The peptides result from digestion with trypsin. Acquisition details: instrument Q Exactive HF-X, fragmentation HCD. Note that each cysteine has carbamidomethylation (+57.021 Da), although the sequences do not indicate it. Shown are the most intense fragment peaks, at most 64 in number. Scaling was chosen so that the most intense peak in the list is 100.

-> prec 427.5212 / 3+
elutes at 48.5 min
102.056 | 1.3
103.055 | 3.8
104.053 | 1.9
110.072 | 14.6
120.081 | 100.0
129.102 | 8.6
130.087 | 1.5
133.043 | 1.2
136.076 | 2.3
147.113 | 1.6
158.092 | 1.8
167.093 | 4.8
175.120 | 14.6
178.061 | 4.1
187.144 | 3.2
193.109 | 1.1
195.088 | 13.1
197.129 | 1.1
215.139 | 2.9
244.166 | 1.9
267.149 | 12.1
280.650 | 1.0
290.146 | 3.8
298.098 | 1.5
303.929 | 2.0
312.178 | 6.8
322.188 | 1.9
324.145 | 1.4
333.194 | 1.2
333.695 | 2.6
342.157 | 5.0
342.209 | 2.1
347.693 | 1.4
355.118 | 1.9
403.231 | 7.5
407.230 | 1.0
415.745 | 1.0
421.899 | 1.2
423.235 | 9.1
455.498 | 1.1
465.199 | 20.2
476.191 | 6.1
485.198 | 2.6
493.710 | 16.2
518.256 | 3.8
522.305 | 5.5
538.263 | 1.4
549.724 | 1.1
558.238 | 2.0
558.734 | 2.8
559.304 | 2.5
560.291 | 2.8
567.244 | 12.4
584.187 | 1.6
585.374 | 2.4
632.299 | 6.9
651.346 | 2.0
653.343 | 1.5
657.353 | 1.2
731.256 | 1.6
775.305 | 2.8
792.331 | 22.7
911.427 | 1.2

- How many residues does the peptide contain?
  Its length is 10 residues.

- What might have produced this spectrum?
  FFGHCNDLDR
Estimated probability: 0.99
Could also be: n/a

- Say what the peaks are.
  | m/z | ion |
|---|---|
| 120.081 | immonium F |
| 792.331 | y6 |
| 465.199 | y7^2 |
| 493.710 | y8^2 |
| 110.072 | immonium H |
| 175.120 | y1 |
| 195.088 | GH internal |
| 567.244 | y9^2 |
| 267.149 | a2 |
| 403.231 | y3 |
| 632.299 | y5 |
| 342.157 | FGH internal |
| 167.093 | GH-CO internal |
| 518.256 | y4 |
| 290.146 | y2 |
| 775.305 | y6-NH3 |
| 558.734 | y9-NH3^2 |
| 485.198 | y8-NH3^2 |
| 558.238 | y9-H2O^2 |
| 355.118 | GHC internal |
| 158.092 | y1-NH3 |
| 298.098 | HC internal |
| 133.043 | immonium C(cam) |

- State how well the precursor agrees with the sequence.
  Error in ppm: +1.1 (calculated m/z 427.5207).

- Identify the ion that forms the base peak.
  Ion immonium F is the peak at m/z 120.081: the immonium ion of phenylalanine.

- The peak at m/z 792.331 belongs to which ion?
  m/z 792.331 is labelled y6, which refers to the last 6 residues (CNDLDR), charge 1+.

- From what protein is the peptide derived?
  COX assembly mitochondrial protein 2 homolog (Cmc2, Q8K199), residues 33 to 42.